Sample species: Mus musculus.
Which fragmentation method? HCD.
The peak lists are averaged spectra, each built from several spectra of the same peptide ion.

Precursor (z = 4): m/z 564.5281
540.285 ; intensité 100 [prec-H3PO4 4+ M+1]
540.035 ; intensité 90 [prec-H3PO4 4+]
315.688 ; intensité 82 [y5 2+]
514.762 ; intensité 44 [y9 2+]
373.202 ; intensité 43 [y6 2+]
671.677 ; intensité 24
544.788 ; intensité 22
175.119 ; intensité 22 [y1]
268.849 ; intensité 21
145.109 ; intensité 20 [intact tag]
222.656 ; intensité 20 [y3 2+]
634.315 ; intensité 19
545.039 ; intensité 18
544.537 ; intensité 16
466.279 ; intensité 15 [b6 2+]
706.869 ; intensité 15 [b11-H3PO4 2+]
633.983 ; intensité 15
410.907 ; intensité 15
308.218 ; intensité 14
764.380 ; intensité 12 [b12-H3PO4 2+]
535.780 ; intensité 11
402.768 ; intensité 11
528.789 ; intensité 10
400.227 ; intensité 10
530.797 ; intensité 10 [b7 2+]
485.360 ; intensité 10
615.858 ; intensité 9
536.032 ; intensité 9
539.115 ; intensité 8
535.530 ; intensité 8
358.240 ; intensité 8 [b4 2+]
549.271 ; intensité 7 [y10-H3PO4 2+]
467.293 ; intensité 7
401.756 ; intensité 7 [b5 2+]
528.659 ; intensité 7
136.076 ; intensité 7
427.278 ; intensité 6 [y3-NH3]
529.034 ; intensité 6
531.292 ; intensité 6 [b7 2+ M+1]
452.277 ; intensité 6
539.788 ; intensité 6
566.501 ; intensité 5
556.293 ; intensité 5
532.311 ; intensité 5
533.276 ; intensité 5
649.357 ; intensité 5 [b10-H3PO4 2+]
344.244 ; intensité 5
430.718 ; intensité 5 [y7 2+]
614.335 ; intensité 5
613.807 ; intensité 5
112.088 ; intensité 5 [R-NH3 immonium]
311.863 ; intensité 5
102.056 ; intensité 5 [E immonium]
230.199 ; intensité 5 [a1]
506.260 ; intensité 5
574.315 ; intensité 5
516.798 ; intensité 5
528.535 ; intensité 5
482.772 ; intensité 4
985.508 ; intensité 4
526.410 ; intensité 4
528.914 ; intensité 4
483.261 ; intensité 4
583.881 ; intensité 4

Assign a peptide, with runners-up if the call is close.
(+144.10)-IGK(+144.10)QSEES(+79.97)PADDGELRR (confidence 99%)